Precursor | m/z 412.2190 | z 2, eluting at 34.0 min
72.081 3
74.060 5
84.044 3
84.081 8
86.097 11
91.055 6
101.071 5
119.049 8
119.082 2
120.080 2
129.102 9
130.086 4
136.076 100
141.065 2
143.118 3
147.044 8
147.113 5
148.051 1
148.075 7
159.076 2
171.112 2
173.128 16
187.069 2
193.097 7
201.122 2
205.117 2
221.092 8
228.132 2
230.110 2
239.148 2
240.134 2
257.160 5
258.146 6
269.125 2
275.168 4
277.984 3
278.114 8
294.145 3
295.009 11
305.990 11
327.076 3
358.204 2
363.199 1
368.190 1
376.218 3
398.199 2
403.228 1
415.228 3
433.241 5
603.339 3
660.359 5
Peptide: YGGLGTQK
How sure: secure
PTMs: none
Elemental formula: C36H58N10O12
Backbone bonds with an ion: 7 of 7
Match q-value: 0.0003
Source protein: Enolase (eno, Q04KG2)
Residues: 59-66
Measured neutral mass: 822.423 Da
Fragment annotation: y1 (147.113); y2 (275.168); y3 (376.218); y4 (433.241); y6 (603.339); y7 (660.359); b2 (221.092); b3 (278.114); y1-H2O (129.102); y1-NH3 (130.086); y2-H2O (257.160); y2-NH3 (258.146); y3-H2O (358.204); y4-H2O (415.228); a2 (193.097); internal GT-H2O (141.065); internal GL-CO (143.118); internal GT (159.076); internal GL (171.112); internal GGL (228.132); imm(T) (74.060); imm(Q-NH3) (84.044); imm(K-NH3) (84.081); imm(L/I) (86.097); imm(Q) (101.071); imm(Y) (136.076)

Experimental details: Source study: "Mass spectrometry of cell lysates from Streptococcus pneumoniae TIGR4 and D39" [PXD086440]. The study covers Streptococcus pneumoniae TIGR4 and Streptococcus pneumoniae D39. Experimental condition: strain: D39; genotype: wild type; material: cell lysate; extract: size-exclusion fractions 4-5, >10 kDa, SDS-PAGE band. The proteins had been digested by trypsin. The fragmentation method was HCD, and the measurements were made on Q Exactive HF.